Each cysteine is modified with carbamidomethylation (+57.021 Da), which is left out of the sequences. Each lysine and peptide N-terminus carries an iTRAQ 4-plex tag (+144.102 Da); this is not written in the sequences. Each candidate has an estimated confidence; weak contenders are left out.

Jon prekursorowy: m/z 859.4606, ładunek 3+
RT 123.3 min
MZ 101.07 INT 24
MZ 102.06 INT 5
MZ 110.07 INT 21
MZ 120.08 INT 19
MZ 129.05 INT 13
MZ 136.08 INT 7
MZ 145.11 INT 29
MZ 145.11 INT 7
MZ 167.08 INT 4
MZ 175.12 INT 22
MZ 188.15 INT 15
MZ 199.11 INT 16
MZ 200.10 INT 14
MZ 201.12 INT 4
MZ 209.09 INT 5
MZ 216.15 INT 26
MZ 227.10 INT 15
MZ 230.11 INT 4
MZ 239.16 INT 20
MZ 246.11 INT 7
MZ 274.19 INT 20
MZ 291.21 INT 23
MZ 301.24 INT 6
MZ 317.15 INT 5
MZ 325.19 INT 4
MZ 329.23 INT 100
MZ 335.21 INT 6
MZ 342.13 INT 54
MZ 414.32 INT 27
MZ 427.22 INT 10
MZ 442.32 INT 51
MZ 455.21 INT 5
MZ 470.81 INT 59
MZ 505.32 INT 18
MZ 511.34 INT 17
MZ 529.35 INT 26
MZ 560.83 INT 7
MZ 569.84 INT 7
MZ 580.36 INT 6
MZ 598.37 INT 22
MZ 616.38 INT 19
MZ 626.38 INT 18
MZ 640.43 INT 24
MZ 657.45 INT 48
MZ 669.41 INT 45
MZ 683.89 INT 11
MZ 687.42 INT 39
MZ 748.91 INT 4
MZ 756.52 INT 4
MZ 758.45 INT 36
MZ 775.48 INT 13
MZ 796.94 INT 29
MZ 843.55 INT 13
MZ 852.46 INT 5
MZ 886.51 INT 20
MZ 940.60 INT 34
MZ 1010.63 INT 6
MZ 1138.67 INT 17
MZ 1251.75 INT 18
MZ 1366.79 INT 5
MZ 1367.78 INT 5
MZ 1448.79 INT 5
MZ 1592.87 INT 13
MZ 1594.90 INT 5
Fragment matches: 291.21 = y1, 657.45 = y4, 756.52 = y5, 843.55 = y6, 940.60 = y7, 470.81 = y7 2+, 216.15 = b1, 329.23 = b2, 442.32 = b3, 529.35 = b4, 616.38 = b5, 687.42 = b6, 758.45 = b7, 886.51 = b8, 274.19 = y1-NH3, 640.43 = y4-NH3, 505.32 = y8-H3PO4 2+, 1138.67 = y9-H3PO4, 569.84 = y9-H3PO4 2+, 1251.75 = y10-H3PO4, 626.38 = y10-H3PO4 2+, 1366.79 = y11-H3PO4, 683.89 = y11-H3PO4 2+, 1592.87 = y13-H3PO4, 796.94 = y13-H3PO4 2+, 511.34 = b4-H2O, 598.37 = b5-H2O, 669.41 = b6-H2O, 188.15 = a1, 301.24 = a2, 414.32 = a3, 199.11 = internal PE-CO, 200.10 = internal AQ, 201.12 = internal LS, 209.09 = internal PE-H2O, 227.10 = internal PE, 230.11 = internal SAA, 246.11 = internal SSA, 317.15 = internal SSAA, 342.13 = internal PED, 455.21 = internal PEDL, 101.07 = immonium Q, 102.06 = immonium E, 145.11 = intact tag
Leading candidate: ALLSSAAQPEDLES[+79.9663]PSVPLRK
Confidence: 99%
Lower-ranked matches: -
PTMs: phosphorylation on S14 | Molecular formula: C104[13C]6H187N28[15N]2O38P | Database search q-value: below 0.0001 | Taxon: Mus musculus | Measured neutral mass: 2575.360 Da | Residues the ladder does not order: P9-S14, P18-R20

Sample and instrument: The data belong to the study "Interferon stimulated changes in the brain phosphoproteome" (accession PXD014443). The sample originates from Mus musculus. Conditions of this sample: material: primary astrocytes; extract: singly phosphorylated peptides; fraction: 2. Proteolysis was carried out with trypsin. Spectra from Q Exactive.